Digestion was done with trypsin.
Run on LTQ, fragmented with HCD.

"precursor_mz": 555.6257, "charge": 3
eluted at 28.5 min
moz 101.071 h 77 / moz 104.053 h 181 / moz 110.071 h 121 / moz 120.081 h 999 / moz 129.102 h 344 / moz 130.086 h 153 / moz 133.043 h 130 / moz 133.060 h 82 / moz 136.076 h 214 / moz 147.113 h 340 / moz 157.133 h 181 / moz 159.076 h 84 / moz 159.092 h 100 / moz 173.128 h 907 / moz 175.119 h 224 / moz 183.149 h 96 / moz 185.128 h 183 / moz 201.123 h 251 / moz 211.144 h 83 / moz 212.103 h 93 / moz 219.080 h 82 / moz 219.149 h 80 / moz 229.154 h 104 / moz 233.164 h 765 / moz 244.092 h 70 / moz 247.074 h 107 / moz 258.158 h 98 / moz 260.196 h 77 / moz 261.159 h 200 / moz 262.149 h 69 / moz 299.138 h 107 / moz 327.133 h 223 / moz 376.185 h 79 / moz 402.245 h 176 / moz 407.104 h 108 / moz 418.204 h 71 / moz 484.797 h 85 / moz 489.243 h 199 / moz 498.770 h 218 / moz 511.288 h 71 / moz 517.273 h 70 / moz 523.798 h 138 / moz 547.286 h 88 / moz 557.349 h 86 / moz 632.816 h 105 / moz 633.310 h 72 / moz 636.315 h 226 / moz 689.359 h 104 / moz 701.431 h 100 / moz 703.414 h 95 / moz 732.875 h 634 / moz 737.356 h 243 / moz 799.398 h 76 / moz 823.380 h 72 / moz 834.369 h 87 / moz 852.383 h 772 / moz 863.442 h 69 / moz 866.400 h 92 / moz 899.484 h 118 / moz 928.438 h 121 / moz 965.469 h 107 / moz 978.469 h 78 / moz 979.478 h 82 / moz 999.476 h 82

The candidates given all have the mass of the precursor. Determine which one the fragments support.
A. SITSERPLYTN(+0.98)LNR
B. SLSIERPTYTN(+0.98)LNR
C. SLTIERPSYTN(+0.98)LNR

SLSIERPTYTN(+0.98)LNR (B). The matched b and y ions number 5 for A, 8 for B and 6 for C.

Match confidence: 0.95
Interpreted peaks:
m/z 136.076: imm(Y)
m/z 173.128: a2
m/z 175.119: y1
m/z 201.123: b2
m/z 402.245: y3
m/z 517.273: y4
m/z 632.816: y10(2+)
m/z 689.359: y11(2+)
m/z 732.875: y12(2+)
m/z 979.478: y8